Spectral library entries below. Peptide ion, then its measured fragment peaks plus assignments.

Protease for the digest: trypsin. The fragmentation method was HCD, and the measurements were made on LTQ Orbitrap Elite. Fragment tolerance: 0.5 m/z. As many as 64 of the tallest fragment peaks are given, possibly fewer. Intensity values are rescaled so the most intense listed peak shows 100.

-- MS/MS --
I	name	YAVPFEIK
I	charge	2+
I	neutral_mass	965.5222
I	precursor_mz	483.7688
119.07:4 120.12:6[imm(F)] 129.12:9[y1-H2O]
130.15:5 136.08:68 137.11:3
143.09:6 147.13:10[y1] 171.11:4
175.09:3 185.17:3 200.11:3
203.17:10 204.19:3 207.14:51[a2]
208.12:5 217.12:5[b2-H2O] 231.15:8
235.08:83[b2] 236.10:8 243.24:3[y2-NH3]
245.13:9 260.24:14[y2] 261.20:3
277.10:3 289.15:5 317.31:18[y5²⁺]
334.25:5[b3] 362.15:3 366.74:6[y6²⁺]
371.20:7 372.19:3 373.30:3
374.20:35 375.20:6 389.29:7[y3]
390.35:4 391.25:3 407.14:3
459.27:6 473.32:7 475.37:3
487.28:14 488.31:3 500.30:3
536.37:8[y4] 558.35:3 561.32:8[b5-NH3]
569.58:4 578.51:3 586.38:5
615.38:3[y5-H2O] 632.35:7 633.39:100[y5]
634.40:28[y5 isotope] 732.43:30[y6] 733.44:10[y6 isotope]
734.48:4 735.51:9 736.48:4
796.43:4 803.53:13[y7] 804.44:6[y7 isotope]
867.52:3
Estimated confidence: almost certain